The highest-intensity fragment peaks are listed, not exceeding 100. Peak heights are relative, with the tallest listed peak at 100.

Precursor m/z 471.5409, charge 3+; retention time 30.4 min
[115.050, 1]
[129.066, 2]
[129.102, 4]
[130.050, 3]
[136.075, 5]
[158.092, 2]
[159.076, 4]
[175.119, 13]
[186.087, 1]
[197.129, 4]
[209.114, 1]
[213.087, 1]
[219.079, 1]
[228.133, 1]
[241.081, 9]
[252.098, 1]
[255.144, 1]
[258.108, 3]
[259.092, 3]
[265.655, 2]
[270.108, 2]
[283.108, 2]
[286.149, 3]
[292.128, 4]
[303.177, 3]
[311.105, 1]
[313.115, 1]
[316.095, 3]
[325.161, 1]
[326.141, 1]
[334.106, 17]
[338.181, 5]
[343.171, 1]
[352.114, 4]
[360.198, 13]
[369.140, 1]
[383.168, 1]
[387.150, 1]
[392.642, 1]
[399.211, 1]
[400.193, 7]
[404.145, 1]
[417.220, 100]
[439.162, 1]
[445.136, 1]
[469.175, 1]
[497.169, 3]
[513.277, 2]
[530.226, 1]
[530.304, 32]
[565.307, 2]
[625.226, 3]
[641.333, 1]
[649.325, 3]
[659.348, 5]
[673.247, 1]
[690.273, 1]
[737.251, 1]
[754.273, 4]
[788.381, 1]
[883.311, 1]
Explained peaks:
* 175.119 = y(1) +R
* 303.177 = y(2) +Q
* 360.198 = y(3) +G
* 417.220 = y(4) +G
* 209.114 = y(4)^2
* 530.304 = y(5) +L
* 265.655 = y(5)^2
* 659.348 = y(6) +E
* 788.381 = y(7) +E
* 334.106 = b(3) +DAM[Oxidation]
* 497.169 = b(4) +Y
* 625.226 = b(5) +Q
* 754.273 = b(6) +E
* 883.311 = b(7) +E
* 158.092 = y(1)-NH3
* 286.149 = y(2)-NH3
* 343.171 = y(3)-NH3
* 399.211 = y(4)-H2O
* 400.193 = y(4)-NH3
* 513.277 = y(5)-NH3
* 641.333 = y(6)-H2O
* 270.108 = b(3)-CH4SO
* 316.095 = b(3)-H2O
* 690.273 = b(6)-CH4SO
* 159.076 = a(2)
* 469.175 = a(4)
* 115.050 = int. GG
* 186.087 = int. GQ
* 219.079 = int. AM[Oxidation]
* 228.133 = int. LGG
* 241.081 = int. EE-H2O
* 258.108 = int. QE
* 259.092 = int. EE
* 283.108 = int. M[Oxidation]Y-CO
* 292.128 = int. YQ
* 311.105 = int. M[Oxidation]Y
* 369.140 = int. QEE-H2O
* 387.150 = int. QEE
* 439.162 = int. M[Oxidation]YQ
* 136.075 = Y immonium
Likeliest peptide: DAM[Oxidation]YQEELGGQR
Confidence in the match: 99%
Error: -2.1 ppm
Bond coverage: 9 of 11
Protein's organism: Homo sapiens
Stretches of unproven order: D1-M3

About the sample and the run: This one is from Homo sapiens. The digestion used trypsin. The fragmentation method was HCD.